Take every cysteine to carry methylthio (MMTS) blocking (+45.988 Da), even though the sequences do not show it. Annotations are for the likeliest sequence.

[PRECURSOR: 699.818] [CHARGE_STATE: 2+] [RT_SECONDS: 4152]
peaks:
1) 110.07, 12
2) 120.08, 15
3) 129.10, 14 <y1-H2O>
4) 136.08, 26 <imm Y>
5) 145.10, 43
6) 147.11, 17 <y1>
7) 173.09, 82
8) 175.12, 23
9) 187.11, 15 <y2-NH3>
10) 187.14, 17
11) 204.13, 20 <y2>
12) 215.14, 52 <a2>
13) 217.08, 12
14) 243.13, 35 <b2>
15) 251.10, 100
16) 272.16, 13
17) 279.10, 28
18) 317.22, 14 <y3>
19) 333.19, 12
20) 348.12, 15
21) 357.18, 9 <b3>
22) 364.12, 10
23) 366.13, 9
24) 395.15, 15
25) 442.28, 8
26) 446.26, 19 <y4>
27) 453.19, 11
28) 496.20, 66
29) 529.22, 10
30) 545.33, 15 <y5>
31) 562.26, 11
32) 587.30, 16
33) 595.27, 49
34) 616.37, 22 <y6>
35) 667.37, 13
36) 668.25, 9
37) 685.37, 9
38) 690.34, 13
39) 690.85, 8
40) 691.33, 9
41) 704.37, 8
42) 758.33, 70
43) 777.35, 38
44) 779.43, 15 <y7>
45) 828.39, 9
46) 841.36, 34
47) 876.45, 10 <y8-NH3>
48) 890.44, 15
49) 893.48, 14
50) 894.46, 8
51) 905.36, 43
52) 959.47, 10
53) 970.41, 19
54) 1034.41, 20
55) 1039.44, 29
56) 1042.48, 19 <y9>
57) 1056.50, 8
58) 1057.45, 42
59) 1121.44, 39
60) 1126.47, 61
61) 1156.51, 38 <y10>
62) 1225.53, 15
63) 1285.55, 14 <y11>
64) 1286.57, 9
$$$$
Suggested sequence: LENCNYAVELGK
ID confidence: low
Could also be: IENCNYAVELGK [low]
Probable co-eluting peptide: DYSEM(ox)YVTCAR/2 at m/z 700.27, with y1 175.12, b2 279.10, b3 366.13, y3 395.15, y4 496.20, y5 595.27, y6 758.33, y7 905.36, y8 1034.41, y9 1121.44

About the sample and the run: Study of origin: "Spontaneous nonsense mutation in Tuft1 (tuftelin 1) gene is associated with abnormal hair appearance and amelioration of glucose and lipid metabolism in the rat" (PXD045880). The sample was obtained from Rattus norvegicus. Proteins were subjected to digestion with trypsin. Measured on Orbitrap Exploris 480 (HCD).